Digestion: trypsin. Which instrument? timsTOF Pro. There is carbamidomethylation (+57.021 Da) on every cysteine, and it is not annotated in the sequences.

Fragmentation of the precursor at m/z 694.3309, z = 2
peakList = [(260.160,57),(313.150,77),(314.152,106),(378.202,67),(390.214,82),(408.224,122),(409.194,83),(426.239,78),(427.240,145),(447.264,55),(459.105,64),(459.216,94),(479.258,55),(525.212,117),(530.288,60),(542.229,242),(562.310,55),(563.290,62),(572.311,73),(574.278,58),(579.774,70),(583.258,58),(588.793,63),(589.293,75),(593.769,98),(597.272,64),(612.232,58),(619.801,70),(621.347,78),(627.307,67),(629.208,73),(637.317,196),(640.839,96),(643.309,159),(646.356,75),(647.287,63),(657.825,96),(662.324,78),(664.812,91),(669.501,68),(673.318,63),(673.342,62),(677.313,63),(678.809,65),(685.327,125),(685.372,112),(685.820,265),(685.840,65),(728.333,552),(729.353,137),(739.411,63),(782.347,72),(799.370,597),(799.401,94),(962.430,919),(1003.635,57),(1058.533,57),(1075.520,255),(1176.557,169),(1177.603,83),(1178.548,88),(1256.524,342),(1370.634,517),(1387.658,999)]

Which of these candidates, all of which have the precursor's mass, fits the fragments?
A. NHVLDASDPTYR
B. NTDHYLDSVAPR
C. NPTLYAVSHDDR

Choose C, NPTLYAVSHDDR. Count of matched b and y ions: 1 for A, 1 for B and 11 for C.

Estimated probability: 0.99
Matched peaks: y4+ = 542.23 | y6+ = 728.33 | y7+ = 799.37 | y8+ = 962.43 | y9+ = 1075.52 | y10+ = 1176.56 | y10++ = 588.79 | y11++ = 637.32 | b3+ = 313.15 | b4+ = 426.24 | b5+ = 589.29 | y4-NH3+ = 525.21 | y5-NH3+ = 612.23 | y7-NH3+ = 782.35 | y10-H2O++ = 579.77 | b4-H2O+ = 408.22 | b6-NH3+ = 643.31 | precursor-H2O++ = 685.33 | precursor-NH3++ = 685.82 | precursor+ = 1387.66 | internal TLY = 378.20